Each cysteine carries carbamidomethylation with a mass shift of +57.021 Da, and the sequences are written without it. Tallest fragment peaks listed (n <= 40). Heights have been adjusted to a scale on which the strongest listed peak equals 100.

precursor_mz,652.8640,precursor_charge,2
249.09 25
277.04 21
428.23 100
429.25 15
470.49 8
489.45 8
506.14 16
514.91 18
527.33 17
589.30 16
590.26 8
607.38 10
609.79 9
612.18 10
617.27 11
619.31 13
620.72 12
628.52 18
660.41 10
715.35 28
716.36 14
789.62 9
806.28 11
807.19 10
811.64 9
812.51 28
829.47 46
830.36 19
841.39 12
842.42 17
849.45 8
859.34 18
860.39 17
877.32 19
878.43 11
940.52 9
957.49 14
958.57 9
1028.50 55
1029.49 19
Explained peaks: {"428.23": "y4+", "527.33": "y5+ +V", "715.35": "y7+ +ST", "829.47": "y8+ +N", "957.49": "y9+ +Q", "1028.50": "y10+ +A", "514.91": "y10++", "277.04": "b2+ +YL", "590.26": "b5+ +AQN", "877.32": "b8+ +STV", "859.34": "b8-H2O+", "249.09": "a2+", "429.25": "y4+ iso1", "716.36": "y7+ iso1", "830.36": "y8+ iso1", "878.43": "b8+ iso1", "958.57": "y9+ iso1", "1029.49": "y10+ iso1"}
Putative peptide: YLAQNSTVPIAK
Reliability: 0.99
Formula: C59H97N15O18
Precursor mass error: -0.1 ppm
Protein match: Aminoglycoside phosphotransferase domain-containing protein (TCDM_08893, V5BFW1)
Organism: Trypanosoma cruzi
Precursor neutral mass: 1303.713 Da
Order taken from the database: Y1-L2, S6-T7, P9-K12

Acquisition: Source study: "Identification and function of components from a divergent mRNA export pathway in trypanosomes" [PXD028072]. The sample was prepared from Trypanosoma cruzi Dm28c. Experimental condition: strain: Dm28c; genotype: wild type. Digestion protease: trypsin. MS instrument: LTQ Orbitrap XL ETD. Fragment tolerance: 0.5 m/z.